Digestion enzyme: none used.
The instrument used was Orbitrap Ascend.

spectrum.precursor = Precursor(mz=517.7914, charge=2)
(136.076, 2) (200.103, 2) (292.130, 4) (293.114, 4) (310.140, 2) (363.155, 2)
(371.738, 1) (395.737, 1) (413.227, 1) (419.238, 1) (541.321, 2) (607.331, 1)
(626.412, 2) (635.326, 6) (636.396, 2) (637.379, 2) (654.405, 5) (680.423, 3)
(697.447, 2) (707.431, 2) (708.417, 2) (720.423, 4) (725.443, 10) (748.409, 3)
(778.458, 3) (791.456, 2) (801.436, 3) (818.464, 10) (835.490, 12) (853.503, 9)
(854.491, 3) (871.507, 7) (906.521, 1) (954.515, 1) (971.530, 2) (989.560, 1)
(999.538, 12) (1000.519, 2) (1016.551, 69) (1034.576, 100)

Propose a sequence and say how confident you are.
QQRKIAQY
Conf.: secure

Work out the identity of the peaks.
imm(Y) at 136.076; y2-H2O+ at 292.130; y2-NH3+ at 293.114; y2+ at 310.140; b3+ at 413.227; b4+ at 541.321; a5+ at 626.412; b5-H2O+ at 636.396; b5-NH3+ at 637.379; b5+ at 654.405; a6+ at 697.447; b6-H2O+ at 707.431; b6-NH3+ at 708.417; b6+ at 725.443; y6+ at 778.458; b7-H2O+ at 835.490; b7+ at 853.503; y7+ at 906.521; precursor+ at 1034.576